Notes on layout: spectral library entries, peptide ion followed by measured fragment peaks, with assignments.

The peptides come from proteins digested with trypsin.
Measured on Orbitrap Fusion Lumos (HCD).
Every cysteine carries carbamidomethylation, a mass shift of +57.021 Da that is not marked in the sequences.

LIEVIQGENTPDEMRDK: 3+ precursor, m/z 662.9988
128.11, 6
144.10, 11
199.18, 100 <a2>
201.12, 8 <int. EV-CO>
215.14, 8 <int. IE-CO>
227.18, 36 <b2>
229.12, 9 <int. EV>
232.14, 5
237.17, 6
242.15, 8 <int. IQ>
243.13, 7 <int. IE>
342.20, 8 <int. IEV>
356.22, 24 <b3>
389.19, 6
437.19, 6
445.71, 5 <y7++>
455.29, 11 <b4>
481.77, 6
482.27, 9
482.77, 9
646.28, 18 <y11++>
658.36, 6
659.36, 7
678.33, 8 <y5>
701.31, 9 <y12-H2O++>
701.80, 21 <y12-NH3++>
710.31, 21 <y12++>
730.39, 5
731.40, 8
732.40, 11
733.41, 12
766.86, 37 <y13++>
816.39, 26 <y14++>
871.91, 16 <y15-H2O++>
872.41, 19 <y15-H2O++ isotope>
880.91, 77 <y15++>
890.41, 25 <y7>
937.45, 7 <y16++>
1105.50, 7 <y9>
1291.56, 14 <y11>
Confidence: 99%

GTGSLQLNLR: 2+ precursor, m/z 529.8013
86.10, 69 <imm L/I>
88.09, 9
90.11, 59
91.11, 100
98.10, 9
104.05, 12
115.09, 9
120.08, 17
126.09, 17
128.11, 40
129.10, 11
131.08, 8 <a2>
134.12, 10
136.08, 15
144.10, 24
147.11, 9
175.12, 10 <y1>
180.15, 16
181.16, 17
201.12, 8
208.15, 11
209.15, 12
232.14, 13
242.15, 15
251.12, 22
394.71, 11
402.25, 8 <y3>
515.33, 15 <y4>
567.26, 8
616.80, 8
643.39, 19 <y5>
673.34, 24
686.43, 9
687.43, 14
688.43, 19
689.44, 20
756.47, 8 <y6>
777.51, 8
780.35, 14
900.53, 8 <y8>
Confidence: 99%

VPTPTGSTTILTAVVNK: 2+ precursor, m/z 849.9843
129.10, 28 <y1-H2O>
135.05, 11
144.10, 15
147.11, 21 <y1>
169.13, 14
169.13, 44 <a2>
171.11, 28 <int. AV>
197.13, 55 <b2>
199.11, 44 <int. PT>
226.12, 14
244.13, 16 <y2-NH3>
254.15, 21
261.16, 78 <y2>
298.18, 54 <b3>
360.23, 50 <y3>
459.29, 19 <y4>
530.33, 19 <y5>
576.32, 32
611.84, 35
631.38, 24 <y6>
692.40, 11 <y14-H2O++>
701.40, 100 <y14++>
742.92, 24 <y15-H2O++>
743.42, 28 <y15-H2O++ isotope>
744.46, 24 <y7>
751.93, 18 <y15++>
752.43, 20 <y15++ isotope>
800.45, 28 <y16++>
840.98, 12 <prec-H2O++>
841.48, 16 <prec-NH3++>
857.55, 11 <y8>
955.51, 18 <b10>
958.59, 15 <y9>
1059.64, 14 <y10>
1203.70, 22 <y12>
1240.68, 13 <b13>
1304.74, 12 <y13>
1401.80, 45 <y14>
1502.84, 14 <y15>
1503.85, 14 <y15 isotope>
Confidence: 99%

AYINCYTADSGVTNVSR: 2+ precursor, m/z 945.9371
128.11, 41
133.12, 11
134.12, 18
136.08, 33 <imm Y>
144.10, 18
152.13, 12
173.45, 28
175.12, 22 <y1>
207.11, 60 <a2>
228.13, 22 <int. IN>
231.19, 19
232.19, 51
235.11, 53 <b2>
260.19, 19
262.15, 28 <y2>
270.23, 12
275.08, 19 <int. NC>
348.19, 18 <b3>
462.24, 14 <b4>
475.26, 16 <y4>
501.34, 19
502.35, 30
576.31, 38 <y5>
732.40, 27 <y7>
810.50, 12
819.43, 55 <y8>
934.46, 58 <y9>
947.57, 20
948.59, 13
985.56, 12
986.56, 19
988.57, 16
1005.50, 72 <y10>
1106.54, 100 <y11>
1117.61, 12
1139.72, 11
1140.72, 14
1269.61, 58 <y12>
1429.64, 30 <y13>
1543.68, 17 <y14>
Confidence: 99%

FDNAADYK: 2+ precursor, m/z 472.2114
84.04, 11
84.08, 14 <imm K-NH3>
86.10, 57
88.09, 15
90.11, 41
91.11, 95
110.07, 14
120.08, 100 <imm F>
128.11, 13
129.10, 24 <y1-H2O>
134.12, 15
136.08, 24 <imm Y>
144.10, 25
147.11, 16 <y1>
161.14, 17
162.14, 19
175.12, 11
179.18, 79
194.20, 11
195.20, 50
207.17, 16
208.17, 21
210.15, 15
211.15, 17
235.11, 15 <a2>
253.20, 15
294.18, 11
295.18, 20
310.18, 24 <y2>
604.36, 13
681.32, 15 <y6>
703.37, 13
704.37, 15
723.42, 12
724.42, 15
734.41, 13
735.41, 21
736.42, 27
737.42, 29
796.35, 14 <y7>
Confidence: 98%